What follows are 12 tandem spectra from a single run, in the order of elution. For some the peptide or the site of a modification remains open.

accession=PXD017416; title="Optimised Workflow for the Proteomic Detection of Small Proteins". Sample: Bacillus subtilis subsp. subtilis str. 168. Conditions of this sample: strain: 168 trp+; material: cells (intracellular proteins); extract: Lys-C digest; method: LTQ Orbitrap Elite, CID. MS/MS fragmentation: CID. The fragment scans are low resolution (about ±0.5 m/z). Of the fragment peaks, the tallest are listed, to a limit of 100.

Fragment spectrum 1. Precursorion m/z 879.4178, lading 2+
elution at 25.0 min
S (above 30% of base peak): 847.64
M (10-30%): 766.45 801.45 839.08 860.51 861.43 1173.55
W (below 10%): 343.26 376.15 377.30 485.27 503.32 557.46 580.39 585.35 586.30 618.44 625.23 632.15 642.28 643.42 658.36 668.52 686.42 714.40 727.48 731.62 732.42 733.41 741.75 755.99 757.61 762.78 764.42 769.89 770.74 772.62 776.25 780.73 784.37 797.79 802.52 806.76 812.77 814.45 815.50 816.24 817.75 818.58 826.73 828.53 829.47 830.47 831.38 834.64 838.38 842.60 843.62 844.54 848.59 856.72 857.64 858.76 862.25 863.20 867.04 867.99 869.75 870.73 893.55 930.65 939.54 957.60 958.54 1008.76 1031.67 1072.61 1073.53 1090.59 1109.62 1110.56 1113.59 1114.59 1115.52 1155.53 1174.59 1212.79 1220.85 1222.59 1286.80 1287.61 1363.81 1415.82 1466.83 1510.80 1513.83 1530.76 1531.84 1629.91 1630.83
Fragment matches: y10 (1173.55); b7 (801.45); y8 (957.60); y9 (1072.61); y7 (828.53); y10 isotope (1174.59); b5 (585.35); y11 (1286.80); y12 (1415.82); y8 isotope (958.54); y5 (580.39); y13 (1530.76); a5 (557.46); y6 (727.48); b6-H2O (668.52); b12 (1363.81); b13 (1510.80); y14 (1629.91); y11 isotope (1287.61); b7 isotope (802.52); b6 (686.42); b8 (930.65); y9 isotope (1073.53); y13-NH3 (1513.83); y8-H2O (939.54); b9 (1031.67); b3 (343.26); y14 isotope (1630.83); y10-H2O (1155.53)
Leading candidate: KVDEITN(deam)ETM(ox)GQFTK
Match probability: 0.99
Also possible: none
Modified residues: deamidation on N7 and oxidation on M10 | Calculated monoisotopic mass: 1756.8189 Da | Measured neutral mass: 1756.821 Da

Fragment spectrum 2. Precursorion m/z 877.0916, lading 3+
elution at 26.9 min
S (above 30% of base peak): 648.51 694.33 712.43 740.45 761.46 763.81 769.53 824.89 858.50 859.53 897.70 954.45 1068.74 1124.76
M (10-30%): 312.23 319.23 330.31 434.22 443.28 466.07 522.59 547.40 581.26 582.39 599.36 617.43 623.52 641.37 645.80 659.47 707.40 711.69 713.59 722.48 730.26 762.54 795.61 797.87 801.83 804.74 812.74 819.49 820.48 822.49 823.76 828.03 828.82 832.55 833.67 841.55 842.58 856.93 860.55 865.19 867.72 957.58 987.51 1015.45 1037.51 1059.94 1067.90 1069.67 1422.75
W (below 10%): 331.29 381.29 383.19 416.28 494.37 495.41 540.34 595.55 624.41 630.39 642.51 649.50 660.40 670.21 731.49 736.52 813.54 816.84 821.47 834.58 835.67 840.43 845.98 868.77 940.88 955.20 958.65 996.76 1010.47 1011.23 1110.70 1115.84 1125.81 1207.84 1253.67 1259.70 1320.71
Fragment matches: b18 2+ (1068.74); b13 2+ (769.53); b19 2+ (1124.76); b12 2+ (712.43); y16 2+ or b16 2+ (954.45); b14-H2O 2+ (824.89); b15 2+ (897.70); y12 2+ (711.69); y6 (722.48); y3 (381.29); b17 2+ (1011.23); y7 (835.67); y4 (494.37); y11 (1320.71)
Leading candidate: (fo)-RGM(ox)MTTVHSYTNDQQILDLPHK
Match probability: 0.25
Also possible: RGMM(ox)T(fo)TVHSYTNDQQILDLPHK (0.15); RGM(ox)MTTVHS(fo)YTNDQQILDLPHK (0.15); RGM(ox)MT(fo)TVHSYTNDQQILDLPHK (0.10)
Localization is not certain.
Measured neutral mass: 2628.253 Da

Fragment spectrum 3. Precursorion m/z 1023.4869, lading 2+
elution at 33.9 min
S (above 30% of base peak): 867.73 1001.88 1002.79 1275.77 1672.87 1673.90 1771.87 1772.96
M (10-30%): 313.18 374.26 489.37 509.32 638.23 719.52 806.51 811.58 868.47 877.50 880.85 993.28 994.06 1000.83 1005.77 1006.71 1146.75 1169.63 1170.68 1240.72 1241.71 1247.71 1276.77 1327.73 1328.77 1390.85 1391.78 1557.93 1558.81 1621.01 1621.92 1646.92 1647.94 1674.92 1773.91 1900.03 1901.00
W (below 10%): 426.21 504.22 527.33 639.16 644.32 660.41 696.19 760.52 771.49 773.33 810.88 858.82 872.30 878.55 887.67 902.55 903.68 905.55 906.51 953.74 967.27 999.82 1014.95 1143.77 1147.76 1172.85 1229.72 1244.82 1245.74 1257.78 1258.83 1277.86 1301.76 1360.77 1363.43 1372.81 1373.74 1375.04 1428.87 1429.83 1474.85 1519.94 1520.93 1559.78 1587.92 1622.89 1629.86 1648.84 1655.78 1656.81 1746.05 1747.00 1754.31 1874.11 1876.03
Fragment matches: y15 2+ (867.73); b15 (1672.87); b15 isotope (1673.90); b16 (1771.87); b16 isotope (1772.96); y11 (1275.77); b10 (1169.63); b14 (1557.93); b3 (313.18); y14 (1621.01); y10 (1146.75); b12 (1327.73); y8 (877.50); b17 (1900.03); y11 isotope (1276.77); b17 isotope (1901.00); b14 isotope (1558.81); b11 (1240.72); y3 (374.26); y7 (806.51); b10 isotope (1170.68); y12 (1390.85); y6 (719.52); y4 (489.37); b12 isotope (1328.77); y12 isotope (1391.78); b5-H2O (509.32); b11 isotope (1241.71); y14 isotope (1621.92); y12 2+ (696.19); b13 (1428.87); y10 isotope (1147.76); y8 isotope (878.55); b15-NH3 (1655.78); y13 (1519.94); y12-H2O (1372.81); y11-NH3 (1258.83); y13 2+ (760.52); y11-H2O (1257.78); b4 (426.21); y13 isotope (1520.93); b15-NH3 isotope (1656.81); b7 (771.49); y17 2+ (953.74); b13 isotope (1429.83); b5 (527.33)
Leading candidate: (+26)-NGDITEDELRASTEDVQK
Match probability: 0.90
Also possible: none
Modified residues: an acetaldehyde adduct on the N-terminus | Calculated monoisotopic mass: 2044.9549 Da | Measured neutral mass: 2044.959 Da

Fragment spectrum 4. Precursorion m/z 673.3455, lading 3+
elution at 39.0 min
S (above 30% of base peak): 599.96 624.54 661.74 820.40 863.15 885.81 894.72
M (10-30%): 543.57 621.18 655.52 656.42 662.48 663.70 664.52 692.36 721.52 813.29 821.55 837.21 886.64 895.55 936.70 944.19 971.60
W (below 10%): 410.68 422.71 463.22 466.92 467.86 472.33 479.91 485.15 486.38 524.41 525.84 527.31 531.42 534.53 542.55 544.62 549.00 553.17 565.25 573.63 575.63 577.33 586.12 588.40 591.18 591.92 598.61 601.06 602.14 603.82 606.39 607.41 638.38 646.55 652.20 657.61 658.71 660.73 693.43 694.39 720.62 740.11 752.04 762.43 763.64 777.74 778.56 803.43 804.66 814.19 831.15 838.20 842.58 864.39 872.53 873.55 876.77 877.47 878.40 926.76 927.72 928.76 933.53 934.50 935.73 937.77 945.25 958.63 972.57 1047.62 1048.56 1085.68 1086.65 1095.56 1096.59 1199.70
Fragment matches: y16 2+ (894.72); y7 (820.40); b11 2+ (599.96); b12 2+ (663.70); y6 (692.36); b10 2+ (543.57); y15 2+ (837.21); y7 isotope (821.55); b13 2+ (721.52); y17 2+ (944.19); b9 (971.60); b17 2+ (936.70); b14 2+ (778.56); y9 (1047.62); b17-H2O 2+ (927.72); y5 (577.33); b8 (872.53); y6 isotope (693.43); y8 (933.53); b10 (1085.68); y4 (463.22); b9 isotope (972.57); y9 isotope (1048.56); b8 isotope (873.55); b10 isotope (1086.65)
Leading candidate: MVDGIRSLVNLQN(deam)NSQTK
Match probability: 0.80
Also possible: MVDGIRSLVNLQNN(deam)SQTK (0.05)
Localization is not certain.
Measured neutral mass: 2017.015 Da

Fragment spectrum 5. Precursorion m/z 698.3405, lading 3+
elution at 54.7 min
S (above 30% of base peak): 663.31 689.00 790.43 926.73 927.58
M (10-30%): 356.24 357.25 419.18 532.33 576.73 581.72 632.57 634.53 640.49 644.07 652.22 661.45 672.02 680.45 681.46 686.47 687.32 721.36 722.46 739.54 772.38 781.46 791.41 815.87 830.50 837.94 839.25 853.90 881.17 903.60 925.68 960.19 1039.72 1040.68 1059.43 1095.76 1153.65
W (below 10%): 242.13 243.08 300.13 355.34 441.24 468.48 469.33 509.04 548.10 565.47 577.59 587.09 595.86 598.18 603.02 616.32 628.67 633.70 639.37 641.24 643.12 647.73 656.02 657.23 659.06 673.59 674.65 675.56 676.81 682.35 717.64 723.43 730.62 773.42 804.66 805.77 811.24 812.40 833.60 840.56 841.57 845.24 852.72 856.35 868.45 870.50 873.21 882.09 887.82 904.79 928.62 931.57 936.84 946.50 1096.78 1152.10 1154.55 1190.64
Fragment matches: none
Leading candidate: no reliable match
Measured neutral mass: 2092.000 Da

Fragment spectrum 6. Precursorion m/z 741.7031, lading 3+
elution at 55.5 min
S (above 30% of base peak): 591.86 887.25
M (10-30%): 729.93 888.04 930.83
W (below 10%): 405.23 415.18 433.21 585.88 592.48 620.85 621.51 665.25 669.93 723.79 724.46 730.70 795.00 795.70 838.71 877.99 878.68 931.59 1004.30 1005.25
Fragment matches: y16 2+ (887.25); y16 3+ (591.86); y17 2+ (930.83); y17 3+ (620.85); y18 2+ (1004.30); b4-H2O (433.21); y15 2+ (838.71); y14 2+ (795.00); y18 3+ (669.93)
Leading candidate: ESFSPSEMQAIAQ(deam)ELASLRK
Match probability: 0.50
Also possible: ESFSPSEMQ(deam)AIAQELASLRK (0.30)
Localization is not certain.
Measured neutral mass: 2222.087 Da

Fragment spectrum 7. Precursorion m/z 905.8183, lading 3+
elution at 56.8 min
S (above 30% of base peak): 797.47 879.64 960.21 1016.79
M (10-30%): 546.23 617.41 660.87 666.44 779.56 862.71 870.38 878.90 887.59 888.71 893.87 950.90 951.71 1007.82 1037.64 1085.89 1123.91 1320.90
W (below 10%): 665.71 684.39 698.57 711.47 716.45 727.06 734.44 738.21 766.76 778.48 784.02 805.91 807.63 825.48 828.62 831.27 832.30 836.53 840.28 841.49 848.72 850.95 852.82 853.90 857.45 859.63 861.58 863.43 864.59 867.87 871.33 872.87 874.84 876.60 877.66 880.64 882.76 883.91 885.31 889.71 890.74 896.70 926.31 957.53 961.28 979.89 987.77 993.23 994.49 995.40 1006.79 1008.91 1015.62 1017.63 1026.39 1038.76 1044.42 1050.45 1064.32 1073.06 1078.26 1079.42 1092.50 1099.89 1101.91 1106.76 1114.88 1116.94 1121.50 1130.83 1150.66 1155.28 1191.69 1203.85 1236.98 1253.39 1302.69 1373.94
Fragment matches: y18 2+ (960.21); y19 2+ (1016.79); y7 (879.64); b8 (797.47); b8-H2O (779.56); b22 2+ (1085.89); y9 (1037.64); y21 2+ (1123.91); y5 (617.41); b10 or y19-H2O 2+ (1007.82); y12 (1320.90); y4 (546.23); b7-H2O (666.44); y12 2+ (660.87); b7 (684.39); b9-H2O (876.60); y9 isotope (1038.76); y7 isotope (880.64); y6 (716.45); b9-H2O isotope (877.66)
Leading candidate: AIADVTIIPIGTETPSVSAYVAD(cam)VQK
Match probability: 0.70
Also possible: none
Measured neutral mass: 2714.433 Da

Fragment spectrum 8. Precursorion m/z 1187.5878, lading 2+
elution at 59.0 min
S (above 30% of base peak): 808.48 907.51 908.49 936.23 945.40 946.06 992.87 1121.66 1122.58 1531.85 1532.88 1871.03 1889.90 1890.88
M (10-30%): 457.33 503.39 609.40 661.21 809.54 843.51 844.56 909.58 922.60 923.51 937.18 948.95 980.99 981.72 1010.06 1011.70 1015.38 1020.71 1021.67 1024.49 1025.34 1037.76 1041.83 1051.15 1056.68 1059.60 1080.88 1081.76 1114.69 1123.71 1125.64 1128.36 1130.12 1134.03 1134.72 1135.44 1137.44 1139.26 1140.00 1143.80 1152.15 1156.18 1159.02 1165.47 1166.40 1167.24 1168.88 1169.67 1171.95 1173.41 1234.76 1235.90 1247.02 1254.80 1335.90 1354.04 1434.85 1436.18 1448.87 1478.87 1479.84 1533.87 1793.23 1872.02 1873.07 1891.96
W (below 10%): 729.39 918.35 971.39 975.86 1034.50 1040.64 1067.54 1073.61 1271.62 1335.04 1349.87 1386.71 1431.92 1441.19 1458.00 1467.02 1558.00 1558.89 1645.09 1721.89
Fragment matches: y8 (907.51); y17 (1889.90); y10 (1121.66); y17 isotope (1890.88); y10 isotope (1122.58); y8 isotope (908.49); y17 2+ (945.40); y7 (808.48); y9 (1020.71); b14-H2O (1448.87); y7 isotope (809.54); y13 isotope (1479.84); b10 or y19 2+ (1024.49); y9 isotope (1021.67); y13 (1478.87); y11 (1234.76); y15 (1721.89); y12 (1349.87)
Leading candidate: VIISAPANEEDITIVM(ox)GVNEDK via the M+1 peak
Match probability: 0.75
Also possible: VIISAPANEEDITIVM(ox)GVN(deam)EDK (0.10)
Measured neutral mass: 2373.161 Da (M+1 peak)

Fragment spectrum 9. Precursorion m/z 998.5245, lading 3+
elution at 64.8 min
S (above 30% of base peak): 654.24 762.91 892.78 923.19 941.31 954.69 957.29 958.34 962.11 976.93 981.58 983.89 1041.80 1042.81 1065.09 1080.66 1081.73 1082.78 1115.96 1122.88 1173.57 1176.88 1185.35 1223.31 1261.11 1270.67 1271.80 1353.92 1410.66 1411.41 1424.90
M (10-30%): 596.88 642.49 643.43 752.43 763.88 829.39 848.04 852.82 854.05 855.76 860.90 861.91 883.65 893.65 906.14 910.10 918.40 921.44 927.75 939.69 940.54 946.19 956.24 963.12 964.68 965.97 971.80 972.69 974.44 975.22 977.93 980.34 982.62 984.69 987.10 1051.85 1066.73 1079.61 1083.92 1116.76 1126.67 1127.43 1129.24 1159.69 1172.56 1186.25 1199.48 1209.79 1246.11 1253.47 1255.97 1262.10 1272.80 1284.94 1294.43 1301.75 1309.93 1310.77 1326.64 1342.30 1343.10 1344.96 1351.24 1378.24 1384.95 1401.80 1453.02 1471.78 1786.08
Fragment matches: b26 2+ (1410.66); y9 (1081.73); b22 2+ (1176.88); b18 2+ (957.29); y17 2+ (983.89); y9 isotope (1082.78); b12 (1271.80); b17 2+ (892.78); b25 2+ (1353.92); b15-H2O 2+ (762.91); y15 2+ (861.91); b12 isotope (1272.80); y16 2+ (918.40); y20 2+ or b21 2+ (1127.43); y10 (1209.79); y5 (642.49); b14 (1471.78); y24 2+ (1326.64)
Leading candidate: NNILSQASQAMLAQ(deam)ANQQPQ(deam)NVLQLLR
Match probability: 0.15
Also possible: NNILSQASQAMLAQAN(deam)QQPQ(deam)NVLQLLR (0.10); NNILSQASQAMLAQANQ(deam)QPQ(deam)NVLQLLR (0.10); NNILSQASQAMLAQ(deam)ANQQPQN(deam)VLQLLR (0.05)
Localization is not certain.
Measured neutral mass: 2992.552 Da

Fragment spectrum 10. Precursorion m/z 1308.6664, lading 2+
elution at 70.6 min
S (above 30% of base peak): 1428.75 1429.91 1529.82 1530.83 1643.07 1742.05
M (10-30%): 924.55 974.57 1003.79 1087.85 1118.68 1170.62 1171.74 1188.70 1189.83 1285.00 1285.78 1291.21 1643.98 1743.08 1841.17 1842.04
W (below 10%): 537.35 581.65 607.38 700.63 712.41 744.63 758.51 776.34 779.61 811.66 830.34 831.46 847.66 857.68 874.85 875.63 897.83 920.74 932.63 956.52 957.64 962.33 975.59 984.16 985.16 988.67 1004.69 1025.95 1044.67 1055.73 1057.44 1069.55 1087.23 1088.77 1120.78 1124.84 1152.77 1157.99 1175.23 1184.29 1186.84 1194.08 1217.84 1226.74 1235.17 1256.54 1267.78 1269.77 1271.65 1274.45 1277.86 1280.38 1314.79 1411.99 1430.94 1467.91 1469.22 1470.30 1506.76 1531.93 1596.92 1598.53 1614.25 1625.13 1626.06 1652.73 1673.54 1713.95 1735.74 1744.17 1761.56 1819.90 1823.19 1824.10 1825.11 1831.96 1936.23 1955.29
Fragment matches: y12 (1428.75); y13 (1529.82); y14 (1643.07); y12 isotope (1429.91); y15 (1742.05); y13 isotope (1530.83); y14 isotope (1643.98); b9 (974.57); y16 (1841.17); y15 isotope (1743.08); b12-H2O (1285.00); b11-H2O (1170.62); y8 (1003.79); b11 (1188.70); b11 isotope (1189.83); y16 isotope (1842.04); y9 (1118.68); b10 (1087.85); b7 (776.34); b8-H2O (857.68); b8 (875.63); y11 (1314.79); b7-H2O (758.51); y7 (932.63); b9-H2O (956.52); b10 isotope (1088.77); b9 isotope (975.59); y10 (1217.84); b15-NH3 (1596.92); b9-H2O isotope (957.64); a8 (847.66); y8 isotope (1004.69); y16-H2O (1823.19); y17-H2O (1936.23); y6 (744.63)
Leading candidate: YSPDSIIVVLTNPVDAM(cam)TYAVYK
Match probability: 0.75
Also possible: none
Measured neutral mass: 2615.318 Da

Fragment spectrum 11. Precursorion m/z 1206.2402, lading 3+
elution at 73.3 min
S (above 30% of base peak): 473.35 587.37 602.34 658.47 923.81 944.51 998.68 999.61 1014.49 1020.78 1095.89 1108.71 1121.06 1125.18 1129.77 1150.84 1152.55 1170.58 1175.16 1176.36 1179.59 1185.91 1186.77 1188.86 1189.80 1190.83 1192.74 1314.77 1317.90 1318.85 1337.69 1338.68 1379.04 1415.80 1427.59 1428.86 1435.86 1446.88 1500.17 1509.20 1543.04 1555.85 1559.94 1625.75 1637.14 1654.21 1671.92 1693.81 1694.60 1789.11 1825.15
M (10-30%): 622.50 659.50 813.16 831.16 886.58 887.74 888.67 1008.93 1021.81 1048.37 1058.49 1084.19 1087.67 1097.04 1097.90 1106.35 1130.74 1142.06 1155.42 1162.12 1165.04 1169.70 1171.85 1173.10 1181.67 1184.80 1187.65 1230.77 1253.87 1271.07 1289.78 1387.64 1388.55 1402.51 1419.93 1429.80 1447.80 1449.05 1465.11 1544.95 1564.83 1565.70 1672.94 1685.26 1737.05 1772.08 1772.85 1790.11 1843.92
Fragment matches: y6 (658.47); y12 (1317.90); b12 (1427.59); y10 (1129.77); b8 (944.51); b5 (602.34); y9 (1014.49); y17 2+ (923.81); y13 (1446.88); y5 (587.37); y21 2+ (1152.55); b29 2+ (1637.14); y12 isotope (1318.85); b11 (1314.77); y14 (1559.94); b20 2+ (1150.84); y20 2+ (1095.89); y4 (473.35); y10 isotope (1130.74); y15 2+ (831.16); y28 2+ (1564.83); b9 (1058.49); y8 (886.58); y13 isotope (1447.80); y11 (1230.77); y6 isotope (659.50)
Leading candidate: (+26)-M(ox)SDLLQDVNQQLDQTANTLESTDQDIANQIRG
Match probability: 0.65
Also possible: none
Measured neutral mass: 3615.699 Da

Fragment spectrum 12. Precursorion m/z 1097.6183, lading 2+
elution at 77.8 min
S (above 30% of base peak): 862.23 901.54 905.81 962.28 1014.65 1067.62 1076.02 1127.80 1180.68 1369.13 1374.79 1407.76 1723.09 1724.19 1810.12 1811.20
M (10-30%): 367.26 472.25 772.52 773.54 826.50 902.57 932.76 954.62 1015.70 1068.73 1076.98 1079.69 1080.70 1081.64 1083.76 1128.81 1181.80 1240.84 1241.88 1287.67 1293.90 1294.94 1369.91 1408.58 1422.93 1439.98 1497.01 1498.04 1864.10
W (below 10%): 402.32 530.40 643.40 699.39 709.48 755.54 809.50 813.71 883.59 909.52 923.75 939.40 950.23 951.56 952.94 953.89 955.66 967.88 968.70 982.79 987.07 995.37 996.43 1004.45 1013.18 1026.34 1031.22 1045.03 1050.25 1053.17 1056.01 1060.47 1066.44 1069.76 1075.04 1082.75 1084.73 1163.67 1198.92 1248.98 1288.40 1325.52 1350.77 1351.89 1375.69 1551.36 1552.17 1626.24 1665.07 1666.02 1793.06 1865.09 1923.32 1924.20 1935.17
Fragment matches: y16 (1723.09); y16 2+ (862.23); y16 isotope (1724.19); y9 (1014.65); y8 (901.54); y10 (1127.80); b10 (1067.62); y17 2+ (905.81); y18 2+ (962.28); y17 (1810.12); b11 (1180.68); y17 isotope (1811.20); y11 (1240.84); y14 (1497.01); y7 (772.52); y10 isotope (1128.81); b4 (472.25); b8 (826.50); y9 isotope (1015.70); b12 (1293.90); b10 isotope (1068.73); b9 (954.62); y11 isotope (1241.88); y14 isotope (1498.04); b3-H2O (367.26); b12 isotope (1294.94); y13 (1439.98); b13 or y13-NH3 (1422.93); y8 isotope (902.57); b17 (1864.10); y7 isotope (773.54); b11 isotope (1181.80); b15 (1665.07); b17 isotope (1865.09); y6 (643.40); y5 (530.40); y4 (402.32); b8-NH3 (809.50); b15 isotope (1666.02); b18 (1935.17); y8-H2O (883.59); b9 isotope (955.66); y12-NH3 (1351.89); y15 2+ (813.71); y12-H2O (1350.77); b11-NH3 (1163.67)
Leading candidate: (cam)-ITLSPEGAQLLLEEIQAALK
Match probability: 0.70
Also possible: none
Measured neutral mass: 2193.222 Da